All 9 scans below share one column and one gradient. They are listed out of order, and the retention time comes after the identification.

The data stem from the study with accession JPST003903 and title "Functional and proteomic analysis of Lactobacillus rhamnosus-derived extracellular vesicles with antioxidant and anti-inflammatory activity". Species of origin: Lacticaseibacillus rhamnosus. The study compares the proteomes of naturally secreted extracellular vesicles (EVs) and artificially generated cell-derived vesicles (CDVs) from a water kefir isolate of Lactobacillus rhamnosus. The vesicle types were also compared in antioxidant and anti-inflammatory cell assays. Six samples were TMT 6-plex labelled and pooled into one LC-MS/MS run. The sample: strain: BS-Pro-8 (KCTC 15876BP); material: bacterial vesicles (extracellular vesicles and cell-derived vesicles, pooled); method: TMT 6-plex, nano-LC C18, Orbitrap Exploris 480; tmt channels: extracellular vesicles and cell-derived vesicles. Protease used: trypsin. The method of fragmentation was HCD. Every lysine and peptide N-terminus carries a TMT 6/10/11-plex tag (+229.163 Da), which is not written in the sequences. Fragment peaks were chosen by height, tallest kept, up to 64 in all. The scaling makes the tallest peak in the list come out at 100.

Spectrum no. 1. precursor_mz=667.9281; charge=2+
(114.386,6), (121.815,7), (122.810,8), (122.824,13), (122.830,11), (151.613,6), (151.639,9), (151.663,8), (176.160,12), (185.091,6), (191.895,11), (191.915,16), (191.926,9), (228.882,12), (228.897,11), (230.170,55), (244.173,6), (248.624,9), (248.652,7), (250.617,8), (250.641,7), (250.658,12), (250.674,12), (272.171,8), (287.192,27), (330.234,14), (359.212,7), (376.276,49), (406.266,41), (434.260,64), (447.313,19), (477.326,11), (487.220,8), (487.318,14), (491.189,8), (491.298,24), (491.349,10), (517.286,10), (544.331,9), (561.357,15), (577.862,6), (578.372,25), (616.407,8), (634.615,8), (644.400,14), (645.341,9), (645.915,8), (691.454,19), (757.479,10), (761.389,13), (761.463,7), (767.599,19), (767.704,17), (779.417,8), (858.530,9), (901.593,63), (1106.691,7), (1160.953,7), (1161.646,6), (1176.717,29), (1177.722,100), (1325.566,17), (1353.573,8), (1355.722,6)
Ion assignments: 376.276 y1 +K; 477.326 y2 +T; 578.372 y3 +T; 691.454 y4 +L; 901.593 y6 +PL; 287.192 b1 +G; 434.260 b2 +F; 644.400 b4 +PL; 757.479 b5 +L; 858.530 b6 +T; 406.266 a2; 616.407 a4; 230.170 cleaved tag
Interpretation: GFPLLTTK [99%]
RT (min): 120.9

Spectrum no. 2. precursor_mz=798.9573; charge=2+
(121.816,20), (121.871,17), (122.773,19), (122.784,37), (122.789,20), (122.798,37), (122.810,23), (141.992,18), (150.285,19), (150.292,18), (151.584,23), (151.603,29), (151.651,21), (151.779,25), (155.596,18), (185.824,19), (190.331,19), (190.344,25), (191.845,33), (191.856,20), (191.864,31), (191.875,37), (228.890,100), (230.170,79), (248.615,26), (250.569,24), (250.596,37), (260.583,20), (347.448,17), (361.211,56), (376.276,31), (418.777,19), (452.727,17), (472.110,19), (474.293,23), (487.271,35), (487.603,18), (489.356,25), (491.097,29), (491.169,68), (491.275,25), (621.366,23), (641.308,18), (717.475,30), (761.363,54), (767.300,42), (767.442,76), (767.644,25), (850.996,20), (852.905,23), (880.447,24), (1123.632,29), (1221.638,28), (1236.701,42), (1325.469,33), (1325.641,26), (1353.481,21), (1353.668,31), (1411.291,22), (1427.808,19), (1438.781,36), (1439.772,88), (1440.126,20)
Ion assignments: 376.276 y1 +K; 489.356 y2 +L; 717.475 y4 +EV; 1123.632 y8; 1236.701 y9 +L; 361.211 b1 +M; 474.293 b2 +L; 621.366 b3 +F; 880.447 b6 +SGD; 1221.638 b9 +EVL; 230.170 cleaved tag
Interpretation: MLFSGDEVLK [99%]
RT (min): 129.4

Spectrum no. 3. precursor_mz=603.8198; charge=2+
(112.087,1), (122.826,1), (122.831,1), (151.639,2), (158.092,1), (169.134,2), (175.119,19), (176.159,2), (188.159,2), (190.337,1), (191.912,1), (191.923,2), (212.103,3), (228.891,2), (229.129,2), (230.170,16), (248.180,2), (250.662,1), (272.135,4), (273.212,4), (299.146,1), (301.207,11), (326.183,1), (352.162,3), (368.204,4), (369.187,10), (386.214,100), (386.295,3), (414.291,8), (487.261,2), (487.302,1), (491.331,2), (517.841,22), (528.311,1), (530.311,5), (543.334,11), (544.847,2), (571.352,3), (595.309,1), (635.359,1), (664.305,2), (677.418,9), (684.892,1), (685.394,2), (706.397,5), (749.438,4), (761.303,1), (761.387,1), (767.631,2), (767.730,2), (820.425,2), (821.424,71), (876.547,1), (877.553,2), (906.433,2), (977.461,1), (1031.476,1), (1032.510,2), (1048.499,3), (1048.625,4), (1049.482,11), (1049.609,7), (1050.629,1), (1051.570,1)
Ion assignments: 175.119 y1 +R; 386.214 y3 +PN; 664.305 y5 +YD; 906.433 y7 +IE; 301.207 b1 +A; 414.291 b2 +I; 543.334 b3 +E; 706.397 b4 +Y; 821.424 b5 +D; 1032.510 b7 +PN; 158.092 y1-NH3; 272.135 y2-NH3; 368.204 y3-H2O; 369.187 y3-NH3; 273.212 a1; 386.295 a2; 595.309 prec-NH3^2; 212.103 int PN; 112.087 immonium R-NH3; 230.170 cleaved tag
Interpretation: AIEYDPNR [99%]
RT (min): 52.8

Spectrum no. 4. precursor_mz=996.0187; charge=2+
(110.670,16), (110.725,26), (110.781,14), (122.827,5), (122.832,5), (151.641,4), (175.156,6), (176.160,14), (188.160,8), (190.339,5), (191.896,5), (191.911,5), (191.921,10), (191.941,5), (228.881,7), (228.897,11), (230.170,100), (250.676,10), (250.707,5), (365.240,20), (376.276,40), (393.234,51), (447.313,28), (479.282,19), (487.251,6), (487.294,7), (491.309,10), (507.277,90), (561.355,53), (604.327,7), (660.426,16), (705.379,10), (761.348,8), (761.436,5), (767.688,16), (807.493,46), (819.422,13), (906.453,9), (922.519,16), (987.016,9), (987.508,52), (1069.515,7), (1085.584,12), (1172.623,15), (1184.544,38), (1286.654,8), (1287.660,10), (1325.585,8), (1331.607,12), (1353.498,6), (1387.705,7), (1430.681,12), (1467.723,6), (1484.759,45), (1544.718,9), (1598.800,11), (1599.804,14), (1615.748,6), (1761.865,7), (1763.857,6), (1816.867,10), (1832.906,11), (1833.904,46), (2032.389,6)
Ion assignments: 376.276 y1 +K; 447.313 y2 +A; 561.355 y3 +N; 660.426 y4 +V; 807.493 y5 +F; 922.519 y6 +D; 1085.584 y7 +Y; 1172.623 y8 +S; 1286.654 y9 +N; 1387.705 y10 +T; 1484.759 y11 +P; 1598.800 y12 +N; 393.234 b1 +Y; 507.277 b2 +N; 604.327 b3 +P; 705.379 b4 +T; 819.422 b5 +N; 906.453 b6 +S; 1069.515 b7 +Y; 1184.544 b8 +D; 1331.607 b9 +F; 1430.681 b10 +V; 1544.718 b11 +N; 1615.748 b12 +A; 1467.723 y11-NH3; 365.240 a1; 479.282 a2; 987.016 prec-H2O^2; 987.508 prec-NH3^2; 230.170 cleaved tag; 1287.660 y9 M+1; 1599.804 y12 M+1
Interpretation: YNPTNSYDFVNAK [99%]
RT (min): 101.8

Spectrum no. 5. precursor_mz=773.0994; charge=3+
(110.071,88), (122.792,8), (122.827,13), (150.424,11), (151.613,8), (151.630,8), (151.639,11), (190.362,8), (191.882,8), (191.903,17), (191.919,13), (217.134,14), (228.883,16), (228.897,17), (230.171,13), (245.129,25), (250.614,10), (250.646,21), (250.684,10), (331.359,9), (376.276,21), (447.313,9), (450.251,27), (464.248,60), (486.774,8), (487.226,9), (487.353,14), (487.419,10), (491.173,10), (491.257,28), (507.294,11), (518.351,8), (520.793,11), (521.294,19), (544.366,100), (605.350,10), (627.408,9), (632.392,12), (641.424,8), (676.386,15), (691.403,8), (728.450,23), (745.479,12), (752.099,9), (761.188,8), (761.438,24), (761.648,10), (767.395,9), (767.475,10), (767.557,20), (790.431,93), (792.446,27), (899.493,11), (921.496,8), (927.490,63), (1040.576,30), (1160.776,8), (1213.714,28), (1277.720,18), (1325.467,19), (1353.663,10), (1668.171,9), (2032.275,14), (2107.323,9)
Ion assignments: 376.276 y1 +K; 447.313 y2 +A; 544.366 y3 +P; 691.403 y4 +M[+15.9949]; 792.446 y5 +T; 1277.720 y9; 921.496 y14^2; 605.350 b3 +FVE; 676.386 b4 +A; 790.431 b5 +N; 927.490 b6 +H; 464.248 b6^2; 1040.576 b7 +I; 520.793 b7^2; 627.408 y4-CH4SO; 728.450 y5-CH4SO; 1213.714 y9-CH4SO; 899.493 a6; 217.134 int PF-CO; 245.129 int PF; 110.071 immonium H; 230.171 cleaved tag
Interpretation: FVEANHIPFIQTM[+15.9949]PAK [99%]
RT (min): 122.8

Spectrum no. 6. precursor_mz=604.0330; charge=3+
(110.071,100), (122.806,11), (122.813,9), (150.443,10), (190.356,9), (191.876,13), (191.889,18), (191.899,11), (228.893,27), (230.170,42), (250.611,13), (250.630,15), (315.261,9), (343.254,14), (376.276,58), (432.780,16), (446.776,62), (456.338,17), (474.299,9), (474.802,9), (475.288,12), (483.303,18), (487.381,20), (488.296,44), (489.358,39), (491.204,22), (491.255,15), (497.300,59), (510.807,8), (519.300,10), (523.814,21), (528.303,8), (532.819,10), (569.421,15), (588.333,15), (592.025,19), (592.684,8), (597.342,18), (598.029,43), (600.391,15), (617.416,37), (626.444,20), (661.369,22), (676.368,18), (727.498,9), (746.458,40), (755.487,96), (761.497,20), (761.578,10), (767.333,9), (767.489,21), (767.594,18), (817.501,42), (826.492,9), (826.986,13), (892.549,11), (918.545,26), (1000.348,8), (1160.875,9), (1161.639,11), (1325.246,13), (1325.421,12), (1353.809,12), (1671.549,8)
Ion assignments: 376.276 y1 +K; 489.358 y2 +I; 617.416 y3 +Q; 746.458 y4 +E; 817.501 y5 +A; 918.545 y6 +T; 528.303 y7^2 +H; 343.254 b1 +L; 456.338 b2 +I; 569.421 b3 +I; 626.444 b4 +G; 755.487 b5 +E; 892.549 b6 +H; 446.776 b6^2; 497.300 b7^2 +T; 532.819 b8^2 +A; 597.342 b9^2 +E; 661.369 b10^2 +Q; 600.391 y3-NH3; 519.300 y7-H2O^2; 488.296 b7-H2O^2; 523.814 b8-H2O^2; 588.333 b9-H2O^2; 315.261 a1; 598.029 prec-H2O^3; 110.071 immonium H; 230.170 cleaved tag
Interpretation: LIIGEHTAEQIK [99%]
RT (min): 91.7

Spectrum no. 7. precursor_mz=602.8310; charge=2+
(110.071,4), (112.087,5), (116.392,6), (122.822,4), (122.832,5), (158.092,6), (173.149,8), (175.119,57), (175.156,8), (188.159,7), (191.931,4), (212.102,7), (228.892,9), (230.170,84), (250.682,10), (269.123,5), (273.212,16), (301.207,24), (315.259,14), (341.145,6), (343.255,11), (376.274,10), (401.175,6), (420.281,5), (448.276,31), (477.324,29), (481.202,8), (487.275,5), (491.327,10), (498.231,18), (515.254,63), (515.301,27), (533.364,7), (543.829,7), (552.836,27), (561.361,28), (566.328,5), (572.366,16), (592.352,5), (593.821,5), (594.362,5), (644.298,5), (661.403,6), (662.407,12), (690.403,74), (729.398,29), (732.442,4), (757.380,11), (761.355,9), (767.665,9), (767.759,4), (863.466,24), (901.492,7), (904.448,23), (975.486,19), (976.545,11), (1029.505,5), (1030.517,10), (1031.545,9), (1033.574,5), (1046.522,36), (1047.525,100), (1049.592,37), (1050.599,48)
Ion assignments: 175.119 y1 +R; 515.254 y4 +PNE; 644.298 y5 +E; 757.380 y6 +I; 904.448 y7 +F; 301.207 b1 +A; 448.276 b2 +F; 561.361 b3 +I; 690.403 b4 +E; 901.492 b6 +PN; 158.092 y1-NH3; 401.175 y3-NH3; 498.231 y4-NH3; 273.212 a1; 420.281 a2; 533.364 a3; 662.407 a4; 593.821 prec-H2O^2; 341.145 int EPN; 112.087 immonium R-NH3; 230.170 cleaved tag
Interpretation: AFIEPNER [99%]
RT (min): 64.7

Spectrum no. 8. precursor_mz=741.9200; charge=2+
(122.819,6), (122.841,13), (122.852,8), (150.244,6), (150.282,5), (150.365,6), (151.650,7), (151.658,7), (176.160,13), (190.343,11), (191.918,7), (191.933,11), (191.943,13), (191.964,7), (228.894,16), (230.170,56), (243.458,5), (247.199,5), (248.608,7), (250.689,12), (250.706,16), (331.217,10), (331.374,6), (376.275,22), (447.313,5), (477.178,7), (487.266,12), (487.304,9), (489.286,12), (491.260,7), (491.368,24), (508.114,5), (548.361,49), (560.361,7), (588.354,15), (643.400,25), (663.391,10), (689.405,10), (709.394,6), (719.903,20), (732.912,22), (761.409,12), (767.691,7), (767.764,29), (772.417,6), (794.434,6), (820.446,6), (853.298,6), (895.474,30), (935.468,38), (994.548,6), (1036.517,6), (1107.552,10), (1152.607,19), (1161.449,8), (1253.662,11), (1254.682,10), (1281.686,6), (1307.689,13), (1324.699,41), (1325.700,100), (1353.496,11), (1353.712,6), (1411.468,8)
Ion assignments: 376.275 y1 +K; 447.313 y2 +A; 548.361 y3 +T; 663.391 y4 +D; 794.434 y5 +M; 895.474 y6 +T; 994.548 y7 +V; 1152.607 y9 +GT; 331.217 b1 +T; 489.286 b3 +GT; 588.354 b4 +V; 689.405 b5 +T; 820.446 b6 +M; 935.468 b7 +D; 1036.517 b8 +T; 1107.552 b9 +A; 560.361 a4; 732.912 prec-H2O^2; 230.170 cleaved tag
Interpretation: TGTVTMDTAK [99%]
RT (min): 61.6

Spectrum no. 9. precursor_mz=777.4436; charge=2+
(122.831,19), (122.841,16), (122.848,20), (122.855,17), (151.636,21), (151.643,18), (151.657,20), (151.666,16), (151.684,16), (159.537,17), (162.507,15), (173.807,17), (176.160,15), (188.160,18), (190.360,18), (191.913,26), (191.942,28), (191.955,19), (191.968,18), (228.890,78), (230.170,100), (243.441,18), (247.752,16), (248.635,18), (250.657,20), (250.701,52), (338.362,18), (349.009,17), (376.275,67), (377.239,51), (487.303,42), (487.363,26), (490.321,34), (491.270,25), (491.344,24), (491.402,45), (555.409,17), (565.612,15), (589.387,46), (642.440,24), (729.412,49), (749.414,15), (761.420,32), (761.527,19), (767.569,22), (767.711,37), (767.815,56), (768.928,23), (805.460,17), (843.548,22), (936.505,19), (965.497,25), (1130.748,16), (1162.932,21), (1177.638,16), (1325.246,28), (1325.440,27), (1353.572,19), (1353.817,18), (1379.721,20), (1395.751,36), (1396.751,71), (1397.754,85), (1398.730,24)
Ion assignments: 376.275 y1 +K; 589.387 y3 +NV; 805.460 y5 +TD; 936.505 y6 +M; 1177.638 y8 +LQ; 377.239 b1 +F; 490.321 b2 +L; 749.414 b4 +QM; 965.497 b6 +TD; 768.928 prec-NH3^2; 230.170 cleaved tag
Interpretation: FLQMTDNVK [99%]
RT (min): 112.3